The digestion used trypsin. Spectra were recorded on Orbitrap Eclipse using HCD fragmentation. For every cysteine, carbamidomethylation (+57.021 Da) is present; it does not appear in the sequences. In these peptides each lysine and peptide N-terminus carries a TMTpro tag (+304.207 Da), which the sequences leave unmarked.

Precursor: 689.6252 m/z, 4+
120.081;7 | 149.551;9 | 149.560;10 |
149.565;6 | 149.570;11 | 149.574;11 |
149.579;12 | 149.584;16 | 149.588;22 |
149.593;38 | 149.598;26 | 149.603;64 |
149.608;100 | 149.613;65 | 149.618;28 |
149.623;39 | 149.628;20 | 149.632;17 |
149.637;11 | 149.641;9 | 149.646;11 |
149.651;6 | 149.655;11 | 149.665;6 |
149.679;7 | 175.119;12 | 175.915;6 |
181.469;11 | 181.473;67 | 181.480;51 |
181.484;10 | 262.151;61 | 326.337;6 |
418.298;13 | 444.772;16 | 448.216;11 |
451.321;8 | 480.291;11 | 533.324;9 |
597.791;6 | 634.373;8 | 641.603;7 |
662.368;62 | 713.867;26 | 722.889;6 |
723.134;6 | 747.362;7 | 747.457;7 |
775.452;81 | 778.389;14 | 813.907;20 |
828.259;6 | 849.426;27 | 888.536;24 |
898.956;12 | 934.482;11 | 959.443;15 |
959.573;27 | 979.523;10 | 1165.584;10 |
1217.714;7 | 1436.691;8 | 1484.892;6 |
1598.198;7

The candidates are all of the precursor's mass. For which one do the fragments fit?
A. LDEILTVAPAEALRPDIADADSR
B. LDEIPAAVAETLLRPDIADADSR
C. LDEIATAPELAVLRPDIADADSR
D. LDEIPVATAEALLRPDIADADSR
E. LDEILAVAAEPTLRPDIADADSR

Option E, LDEILAVAAEPTLRPDIADADSR. Matched b and y fragment ions: 11 for A, 9 for B, 9 for C, 9 for D and 17 for E.

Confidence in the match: 99%
Identified fragments: 175.119 [y1] | 262.151 [y2] | 418.298 [b1] | 448.216 [y4] | 533.324 [b2] | 634.373 [a3] | 662.368 [b3] | 713.867 [y13²⁺] | 747.362 [y7] | 747.457 [a4] | 775.452 [b4] | 778.389 [y14²⁺] | 813.907 [y15²⁺] | 849.426 [y16²⁺] | 888.536 [b5] | 898.956 [y17²⁺] | 934.482 [y18²⁺] | 959.443 [y9] | 959.573 [b6]